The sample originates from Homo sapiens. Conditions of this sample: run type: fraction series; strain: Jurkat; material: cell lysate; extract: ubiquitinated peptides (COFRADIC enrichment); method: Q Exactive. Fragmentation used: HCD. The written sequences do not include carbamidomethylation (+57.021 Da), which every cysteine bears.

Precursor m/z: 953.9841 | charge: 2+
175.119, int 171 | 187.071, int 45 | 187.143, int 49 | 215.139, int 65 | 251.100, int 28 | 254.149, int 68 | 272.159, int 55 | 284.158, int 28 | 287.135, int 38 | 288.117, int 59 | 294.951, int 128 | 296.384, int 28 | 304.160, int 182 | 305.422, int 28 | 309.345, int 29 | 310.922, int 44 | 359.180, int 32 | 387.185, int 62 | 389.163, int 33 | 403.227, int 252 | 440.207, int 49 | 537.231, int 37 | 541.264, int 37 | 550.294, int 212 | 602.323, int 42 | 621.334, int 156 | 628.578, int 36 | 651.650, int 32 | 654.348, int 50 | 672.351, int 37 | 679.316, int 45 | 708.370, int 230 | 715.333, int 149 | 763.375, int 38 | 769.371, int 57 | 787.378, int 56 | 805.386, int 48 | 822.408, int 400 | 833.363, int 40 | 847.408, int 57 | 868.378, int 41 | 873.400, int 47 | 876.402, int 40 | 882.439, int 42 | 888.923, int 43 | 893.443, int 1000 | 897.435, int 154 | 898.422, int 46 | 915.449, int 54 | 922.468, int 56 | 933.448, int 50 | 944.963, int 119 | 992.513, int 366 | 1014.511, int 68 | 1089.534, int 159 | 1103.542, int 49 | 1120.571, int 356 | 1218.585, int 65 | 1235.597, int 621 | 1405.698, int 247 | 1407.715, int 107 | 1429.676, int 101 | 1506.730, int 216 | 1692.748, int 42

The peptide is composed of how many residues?
Residues: 17.

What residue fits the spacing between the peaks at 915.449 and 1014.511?
Spacing 99.062 -> valine (V), residue mass 99.068.

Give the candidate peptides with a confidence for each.
- ITGETK[Acetyl]DQVANSAFVER: probable

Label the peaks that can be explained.
y8 at 893.44 | y11 at 1235.60 | y7 at 822.41 | y9 at 992.51 | y10 at 1120.57 | y3 at 403.23 | y12 at 1405.70 | y6 at 708.37 | y13 at 1506.73 | y4 at 550.29 | y2 at 304.16 | y1 at 175.12 | y5 at 621.33 | y16 2+ at 897.44 | prec-H2O 2+ at 944.96 | b9 at 1014.51 | b3-H2O at 254.15 | y11-NH3 at 1218.59 | b2 at 215.14 | internal-TK[Acetyl]D at 387.19 | internal-TGE at 288.12 | b7-H2O at 769.37 | b7 at 787.38 | b3 at 272.16 | b8 at 915.45 | b6-H2O at 654.35 | a2 at 187.14 | y10-NH3 at 1103.54 | y7-NH3 at 805.39 | b8-NH3 at 898.42 | internal-GE at 187.07 | y16-NH3 2+ at 888.92 | y2-NH3 at 287.14 | b6 at 672.35 | internal-TGET at 389.16